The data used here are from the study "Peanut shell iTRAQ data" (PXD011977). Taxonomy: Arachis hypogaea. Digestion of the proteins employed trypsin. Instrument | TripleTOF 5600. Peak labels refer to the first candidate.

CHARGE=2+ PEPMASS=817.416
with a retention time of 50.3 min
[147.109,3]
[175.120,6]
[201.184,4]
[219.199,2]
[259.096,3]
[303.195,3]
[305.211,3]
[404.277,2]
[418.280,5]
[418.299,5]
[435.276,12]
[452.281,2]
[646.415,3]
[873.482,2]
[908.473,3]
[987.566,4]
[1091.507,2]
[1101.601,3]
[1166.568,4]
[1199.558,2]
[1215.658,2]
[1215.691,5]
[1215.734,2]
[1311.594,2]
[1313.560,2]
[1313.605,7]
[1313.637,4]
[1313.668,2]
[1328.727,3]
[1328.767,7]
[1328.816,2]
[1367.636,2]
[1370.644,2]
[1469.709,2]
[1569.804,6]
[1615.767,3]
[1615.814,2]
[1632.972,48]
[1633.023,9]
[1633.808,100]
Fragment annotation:
175.120 y1 +R
435.276 y3 +LF
452.281 b1 +(+304.21)-F
1199.558 b7
305.211 whole tag
Shortlist:
1. (+304.21)-FEELNM(+15.99)DLFR 0.90
Molecular formula: C66[13C]7H112N17[15N]O22S | Theoretical neutral mass: 1632.8124 Da | Explained intensity: 9% | Cleavages seen: 3 of 9 | Neutral mass: 1632.817 Da | Order not fixed by the main ion series: E2-D7, L8-F9